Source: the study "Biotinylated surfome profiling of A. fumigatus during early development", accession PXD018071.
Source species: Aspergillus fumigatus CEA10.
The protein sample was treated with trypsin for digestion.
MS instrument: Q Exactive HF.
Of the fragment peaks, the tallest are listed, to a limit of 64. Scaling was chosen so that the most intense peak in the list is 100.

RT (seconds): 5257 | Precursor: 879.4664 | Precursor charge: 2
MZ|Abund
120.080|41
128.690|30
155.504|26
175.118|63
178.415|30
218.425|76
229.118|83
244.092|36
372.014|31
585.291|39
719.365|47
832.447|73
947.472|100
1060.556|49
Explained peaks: y1 = 175.118, y6 = 719.365, y7 = 832.447, y8 = 947.472, y9 = 1060.556, b2 = 229.118, b5 = 585.291, internal DQ = 244.092
Peptide: IDLDQLLDLSSEQLR
Estimated confidence: very strong
Modifications: none | Elemental formula: C75H128N20O28 | Precursor error: -1.4 ppm | Intensity explained: 68% | Bond coverage: 7 of 14 | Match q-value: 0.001 | Protein: Ribosomal protein S15 (RPS15, A0A229XV29) | Location: 28-42 | Species: Aspergillus fumigatus | Precursor neutral mass: 1756.918 Da | Cleavage: one end was not made by the enzyme